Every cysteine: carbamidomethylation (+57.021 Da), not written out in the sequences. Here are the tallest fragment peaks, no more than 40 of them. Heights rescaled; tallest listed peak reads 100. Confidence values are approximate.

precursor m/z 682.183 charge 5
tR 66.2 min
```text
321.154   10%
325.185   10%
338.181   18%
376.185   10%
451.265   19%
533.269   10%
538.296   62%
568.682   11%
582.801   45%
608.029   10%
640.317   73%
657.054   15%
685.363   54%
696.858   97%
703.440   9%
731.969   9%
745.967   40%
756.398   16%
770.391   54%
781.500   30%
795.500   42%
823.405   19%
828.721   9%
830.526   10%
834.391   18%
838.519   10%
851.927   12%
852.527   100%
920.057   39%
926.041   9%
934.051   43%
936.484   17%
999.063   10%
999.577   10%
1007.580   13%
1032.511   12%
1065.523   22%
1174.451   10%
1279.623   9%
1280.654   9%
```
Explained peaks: 823.405 (y7); 936.484 (y8); 1065.523 (y9); 533.269 (y9 2+); 582.801 (y10 2+); 1279.623 (y11); 640.317 (y11 2+); 696.858 (y12 2+); 770.391 (y13 2+); 851.927 (y14 2+); 745.967 (b14 2+); 795.500 (b15 2+); 852.527 (b16 2+); 568.682 (b16 3+); 934.051 (b17 2+); 1007.580 (b18 2+); 999.063 (b18-NH3 2+); 376.185 (internal FLD)
Hits:
#1 ALQVVRARKQIVAGVNYFLDVELGRTTCTK via the M+1 peak	0.90
Modified residues: only the fixed ones
Theoretical neutral mass: 3404.8715 Da
Intensity explained: 61%
Cleavages seen: 10 of 29
Taxon: Homo sapiens
Measured neutral mass: 3405.879 Da (M+1 peak)
Apparently also in the isolation window: TDTSHHDQDHPTFNKITPNLAEFAFSLYR, charge 5, m/z 681.33; its peaks: 338.181 (y2); 451.265 (y3); 538.296 (y4); 685.363 (y5); 756.398 (y6); 1032.511 (y8); 1174.451 (b10)

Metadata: Source organism: Homo sapiens. Sample conditions: material: urine; method: MStern blot, Q Exactive, 75 min gradient, DDA. The peptides result from digestion with trypsin. The method of fragmentation was HCD.